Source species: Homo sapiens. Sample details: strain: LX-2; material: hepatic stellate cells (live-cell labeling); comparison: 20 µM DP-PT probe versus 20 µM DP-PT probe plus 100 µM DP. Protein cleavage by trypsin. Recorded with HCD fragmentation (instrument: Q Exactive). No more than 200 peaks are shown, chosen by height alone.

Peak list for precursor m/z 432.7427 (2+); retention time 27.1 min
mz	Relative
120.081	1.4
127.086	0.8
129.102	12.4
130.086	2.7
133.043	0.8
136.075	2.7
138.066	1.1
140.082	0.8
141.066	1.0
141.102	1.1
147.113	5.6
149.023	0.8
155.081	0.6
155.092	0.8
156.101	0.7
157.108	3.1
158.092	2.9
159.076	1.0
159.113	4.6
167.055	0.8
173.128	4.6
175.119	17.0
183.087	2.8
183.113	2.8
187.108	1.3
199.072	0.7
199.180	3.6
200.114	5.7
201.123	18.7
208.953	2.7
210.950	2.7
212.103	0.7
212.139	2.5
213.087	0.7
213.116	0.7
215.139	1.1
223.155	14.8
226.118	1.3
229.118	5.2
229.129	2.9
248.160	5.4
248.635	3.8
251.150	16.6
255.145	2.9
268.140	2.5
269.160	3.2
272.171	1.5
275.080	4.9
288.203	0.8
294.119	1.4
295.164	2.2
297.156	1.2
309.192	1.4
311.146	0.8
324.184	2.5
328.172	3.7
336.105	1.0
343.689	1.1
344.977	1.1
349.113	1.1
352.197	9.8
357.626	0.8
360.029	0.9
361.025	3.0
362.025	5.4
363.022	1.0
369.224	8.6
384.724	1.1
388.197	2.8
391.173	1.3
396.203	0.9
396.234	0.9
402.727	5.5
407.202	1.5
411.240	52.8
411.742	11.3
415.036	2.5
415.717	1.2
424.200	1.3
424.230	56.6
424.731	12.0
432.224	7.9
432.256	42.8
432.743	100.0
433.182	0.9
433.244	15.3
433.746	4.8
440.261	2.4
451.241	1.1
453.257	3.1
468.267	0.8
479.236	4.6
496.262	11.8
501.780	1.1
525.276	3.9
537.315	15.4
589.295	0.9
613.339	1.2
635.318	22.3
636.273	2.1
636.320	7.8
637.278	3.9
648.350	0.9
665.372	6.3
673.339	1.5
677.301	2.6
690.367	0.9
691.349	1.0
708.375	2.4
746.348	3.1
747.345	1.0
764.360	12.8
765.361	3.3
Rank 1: [Carbamyl]-RQPAPPR (probable)
Mods: carbamylation on the N-terminus
Calculated mass: 863.4726 Da
Mass error: -2.0 ppm
Backbone bonds with an ion: 6 of 6
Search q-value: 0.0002
Species: Homo sapiens
Observed mass: 863.471 Da
Order taken from the database: none
Marked peaks:
y1 175.12
y2 272.17
y3 369.22
y4 440.26
y5 537.32
y5(2+) 269.16
y6 665.37
b1 200.11
b2 328.17
b4 496.26
b4(2+) 248.64
b6 690.37
y1-H2O 157.11
y1-NH3 158.09
y2-NH3 255.15
y3-NH3 352.20
y6-NH3 648.35
b2-NH3 311.15
b4-NH3 479.24
b6-NH3 673.34
a4 468.27
parent-NH3(2+) 424.23
parent(2+) 432.74
internal-QPA 297.16
parent-NH3(2+) isotope 424.73
parent(2+) isotope 433.24
parent(2+) 2nd isotope 433.75